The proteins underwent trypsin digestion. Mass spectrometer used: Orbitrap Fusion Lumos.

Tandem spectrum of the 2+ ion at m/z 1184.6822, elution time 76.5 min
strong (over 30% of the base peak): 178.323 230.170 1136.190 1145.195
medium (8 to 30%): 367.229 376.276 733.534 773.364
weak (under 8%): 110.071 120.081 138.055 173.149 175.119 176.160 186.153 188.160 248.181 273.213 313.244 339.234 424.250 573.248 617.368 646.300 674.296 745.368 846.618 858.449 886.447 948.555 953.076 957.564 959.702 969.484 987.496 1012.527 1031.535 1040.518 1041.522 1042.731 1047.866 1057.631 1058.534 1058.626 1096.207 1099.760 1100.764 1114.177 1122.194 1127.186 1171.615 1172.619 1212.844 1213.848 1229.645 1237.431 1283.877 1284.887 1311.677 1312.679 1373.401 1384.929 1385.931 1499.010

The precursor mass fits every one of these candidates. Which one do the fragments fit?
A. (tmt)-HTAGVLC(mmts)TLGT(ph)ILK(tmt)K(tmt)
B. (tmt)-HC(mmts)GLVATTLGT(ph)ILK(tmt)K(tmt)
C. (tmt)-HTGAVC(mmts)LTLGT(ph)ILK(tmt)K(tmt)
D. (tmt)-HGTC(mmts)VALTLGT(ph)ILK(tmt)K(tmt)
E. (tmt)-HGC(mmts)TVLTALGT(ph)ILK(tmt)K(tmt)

Selected: E, (tmt)-HGC(mmts)TVLTALGT(ph)ILK(tmt)K(tmt). In terms of matched b and y ions, the counts are 7 for A, 8 for B, 7 for C, 10 for D and 13 for E.

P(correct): 0.99
Peak assignments: 110.071 [Imm-H], 230.170 [intact tag], 339.234 [a1], 367.229 [b1], 376.276 [y1], 424.250 [b2], 573.248 [b3], 646.300 [a4], 674.296 [b4], 733.534 [y2], 745.368 [a5], 773.364 [b5], 846.618 [y3], 858.449 [a6], 886.447 [b6], 959.702 [y4], 969.484 [b7-18], 987.496 [b7], 1040.518 [b8-18], 1041.522 [b8-18+i], 1042.731 [y5-98], 1058.534 [b8], 1099.760 [y6-98], 1100.764 [y6-98+i], 1171.615 [b9], 1212.844 [y7-98], 1283.877 [y8-98], 1311.677 [b11-98], 1312.679 [b11-98+i], 1384.929 [y9-98]